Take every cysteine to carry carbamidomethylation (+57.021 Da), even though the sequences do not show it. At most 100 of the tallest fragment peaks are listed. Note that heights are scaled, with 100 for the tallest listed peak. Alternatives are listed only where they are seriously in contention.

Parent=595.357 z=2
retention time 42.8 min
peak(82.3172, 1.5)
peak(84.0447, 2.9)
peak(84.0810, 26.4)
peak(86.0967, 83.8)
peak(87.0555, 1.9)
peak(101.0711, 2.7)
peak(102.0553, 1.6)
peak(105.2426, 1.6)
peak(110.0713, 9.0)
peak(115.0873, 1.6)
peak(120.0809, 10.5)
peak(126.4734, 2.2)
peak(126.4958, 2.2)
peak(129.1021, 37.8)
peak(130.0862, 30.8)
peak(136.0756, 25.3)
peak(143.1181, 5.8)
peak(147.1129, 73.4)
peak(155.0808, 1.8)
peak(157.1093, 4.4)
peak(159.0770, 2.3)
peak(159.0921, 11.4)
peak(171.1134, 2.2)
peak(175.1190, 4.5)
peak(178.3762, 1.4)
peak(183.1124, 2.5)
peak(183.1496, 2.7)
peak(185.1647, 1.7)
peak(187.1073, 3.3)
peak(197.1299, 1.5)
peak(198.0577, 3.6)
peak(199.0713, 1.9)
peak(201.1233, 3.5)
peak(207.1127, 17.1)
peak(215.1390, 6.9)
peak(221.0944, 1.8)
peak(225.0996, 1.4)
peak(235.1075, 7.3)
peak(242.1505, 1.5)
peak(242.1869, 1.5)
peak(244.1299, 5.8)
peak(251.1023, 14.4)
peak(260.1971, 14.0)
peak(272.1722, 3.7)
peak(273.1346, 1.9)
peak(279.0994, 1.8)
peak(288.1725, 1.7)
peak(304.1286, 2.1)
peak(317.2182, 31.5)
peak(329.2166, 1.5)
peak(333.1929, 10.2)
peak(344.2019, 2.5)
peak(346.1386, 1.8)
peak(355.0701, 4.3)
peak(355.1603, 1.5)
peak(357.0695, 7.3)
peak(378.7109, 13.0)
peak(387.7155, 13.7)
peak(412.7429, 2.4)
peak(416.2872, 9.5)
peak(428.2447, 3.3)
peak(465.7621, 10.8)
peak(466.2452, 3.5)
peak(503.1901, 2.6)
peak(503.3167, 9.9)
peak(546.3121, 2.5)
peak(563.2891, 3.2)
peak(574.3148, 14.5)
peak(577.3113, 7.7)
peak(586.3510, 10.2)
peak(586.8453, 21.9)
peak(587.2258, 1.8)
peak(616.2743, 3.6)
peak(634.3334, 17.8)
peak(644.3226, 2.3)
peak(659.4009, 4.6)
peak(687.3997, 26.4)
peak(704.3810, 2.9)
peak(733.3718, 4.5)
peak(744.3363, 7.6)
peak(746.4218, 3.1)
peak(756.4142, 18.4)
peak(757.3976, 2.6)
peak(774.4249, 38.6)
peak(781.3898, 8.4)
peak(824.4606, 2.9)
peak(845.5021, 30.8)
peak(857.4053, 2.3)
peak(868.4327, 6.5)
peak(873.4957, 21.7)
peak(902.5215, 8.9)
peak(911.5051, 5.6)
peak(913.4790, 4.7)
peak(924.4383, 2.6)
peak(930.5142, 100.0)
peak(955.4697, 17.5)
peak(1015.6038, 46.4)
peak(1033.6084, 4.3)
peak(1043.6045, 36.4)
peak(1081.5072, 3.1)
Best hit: RGFGGVLSVGIK
Match probability: 99%
Molecular formula: C54H92N16O14 | Monoisotopic mass: 1188.6979 Da | Matched intensity: 73% | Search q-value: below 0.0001 | Protein match: O-acetylhomoserine aminocarboxypropyltransferase (SMACR_02379, A0A8S8ZSU4) | Protein's organism: Sordaria macrospora | Residues the ladder does not order: G2-V6
Assigned peaks:
K-NH3 immonium 84.0810
L/I immonium 86.0967
F immonium 120.0809
y1-H2O 129.1021
y1-NH3 130.0862
int GI-CO 143.1181
y1 147.1129
int GI 171.1134
int LS-H2O 183.1124
int SV 187.1073
int LS 201.1233
y2-H2O 242.1869
int SVG 244.1299
y2 260.1971
y3 317.2182
b7^2 344.2019
b8-H2O^2 378.7109
b8^2 387.7155
y4 416.2872
b9-H2O^2 428.2447
b10^2 465.7621
y5 503.3167
a6 546.3121
b6 574.3148
precursor-H2O^2 586.3510
precursor-NH3^2 586.8453
a7 659.4009
b7 687.3997
b8-H2O 756.4142
b8-NH3 757.3976
b8 774.4249
a9 845.5021
b9 873.4957
a10 902.5215
b10-NH3 913.4790
b10 930.5142
y11-H2O 1015.6038
y11 1033.6084
b11 1043.6045
Likely co-fragmented peptide: DYSHIQIWK, 2+, precursor 595.30. Ions: b2 279.0994, y2 333.1929, b4 503.1901, b5 616.2743, b6 744.3363, y7 911.5051

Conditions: The sample was obtained from Sordaria macrospora. Recorded for this sample: strain: R19027 (wild type); genotype: wild type; genome: PRJNA391581; material: mycelium; time: 7 days; medium: BMM liquid medium; method: trypsin digestion, pH 8. The digesting enzyme was trypsin.